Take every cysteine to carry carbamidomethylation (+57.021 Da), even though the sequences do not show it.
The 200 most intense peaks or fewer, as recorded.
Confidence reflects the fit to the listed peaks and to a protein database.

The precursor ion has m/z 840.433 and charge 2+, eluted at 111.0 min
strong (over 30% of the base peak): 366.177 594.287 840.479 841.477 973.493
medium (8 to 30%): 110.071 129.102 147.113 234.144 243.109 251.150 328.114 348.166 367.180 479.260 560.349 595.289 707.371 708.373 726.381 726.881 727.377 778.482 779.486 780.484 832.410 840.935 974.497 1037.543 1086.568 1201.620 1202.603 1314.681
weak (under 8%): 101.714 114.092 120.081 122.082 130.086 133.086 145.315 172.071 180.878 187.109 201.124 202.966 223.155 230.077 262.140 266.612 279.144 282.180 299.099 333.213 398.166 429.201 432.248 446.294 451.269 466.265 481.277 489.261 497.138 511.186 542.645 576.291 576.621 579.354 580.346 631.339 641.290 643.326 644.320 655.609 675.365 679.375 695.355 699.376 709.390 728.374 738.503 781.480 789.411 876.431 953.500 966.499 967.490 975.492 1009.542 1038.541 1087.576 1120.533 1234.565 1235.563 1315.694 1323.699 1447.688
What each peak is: y1 147.113, y2 234.144, y3 333.213, y4 446.294, y6 675.365, y7 789.411, y8 876.431, y9 973.493, y10 1086.568, y11 1201.620, y12 1314.681, y13^2 726.381, b3 366.177, b4 479.260, b5 594.287, b6 707.371, b10 1120.533, b11 1234.565, y1-18 129.102, y1-17 130.086, b3-18 348.166, a2 201.124, a4 451.269, a6 679.375, internal VS 187.109, internal IH-28 223.155, internal NN(deam) 230.077, internal IH 251.150, internal PSNN(deam)NL 641.290, imm. H 110.071, b3 isotope 367.180, b5 isotope 595.289, b6 isotope 708.373, y13^2 isotope 726.881, y13^2 2nd isotope 727.377, y9 isotope 974.497, y9 2nd isotope 975.492, y10 isotope 1087.576, b11 isotope 1235.563, y12 isotope 1315.694
Candidates, best first:
1. DIHLDLPSNN(deam)NLVSK (prob. 0.95)
Mods: deamidation on N10
Molecular formula: C72H118N20O26
Theoretical neutral mass: 1678.8526 Da
Share of listed intensity explained: 53%
From protein: Protein SON (SON, P18583)
Neutral mass: 1678.851 Da
Order taken from the database: D1-I2

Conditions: Species sampled: Homo sapiens. Recorded for this sample: method: Q Exactive, LC-MS/MS. Protease used: trypsin. These are HCD spectra.